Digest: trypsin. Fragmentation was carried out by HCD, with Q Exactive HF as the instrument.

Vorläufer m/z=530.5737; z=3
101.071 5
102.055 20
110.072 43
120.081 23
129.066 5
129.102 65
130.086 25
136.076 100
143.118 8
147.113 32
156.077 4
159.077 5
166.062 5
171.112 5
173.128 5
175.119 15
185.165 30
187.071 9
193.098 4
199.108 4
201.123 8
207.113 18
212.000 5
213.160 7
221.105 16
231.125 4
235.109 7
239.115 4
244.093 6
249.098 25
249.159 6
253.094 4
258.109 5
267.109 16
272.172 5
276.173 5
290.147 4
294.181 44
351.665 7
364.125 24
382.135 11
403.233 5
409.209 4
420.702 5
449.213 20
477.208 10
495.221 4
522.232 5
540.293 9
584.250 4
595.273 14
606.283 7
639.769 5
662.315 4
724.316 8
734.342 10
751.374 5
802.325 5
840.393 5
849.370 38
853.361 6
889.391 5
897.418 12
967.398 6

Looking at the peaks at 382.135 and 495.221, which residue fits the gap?
A residue mass of 113.084, that of leucine or isoleucine (L/I), matches the observed gap of 113.086.

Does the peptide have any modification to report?
No reportable modification.

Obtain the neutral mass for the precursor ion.
A neutral mass of 1588.699 Da follows from (m/z − 1.00728) × 3.

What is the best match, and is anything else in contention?
EHDIKNEEGEDFK, high, 99%

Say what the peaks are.
129.10 y1-H2O; 294.18 y2; 110.07 imm. H; 849.37 b7-NH3; 147.11 y1; 249.10 b2-H2O; 130.09 y1-NH3; 364.13 b3-H2O; 120.08 imm. F; 102.06 a1; 267.11 b2; 595.27 y5; 382.14 b3; 477.21 b4-H2O; 187.07 int EG; 724.32 y6; 606.28 b5-NH3; 967.40 y8; 853.36 y7; 244.09 int NE; 159.08 int EG-CO; 639.77 b11-H2O++; 276.17 y2-H2O; 495.22 b4; 239.12 a2; 409.21 y3; 253.09 int HD

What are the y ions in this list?
y1, y2, y3, y5, y6, y7 and y8.

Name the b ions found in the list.
b2, b3 and b4.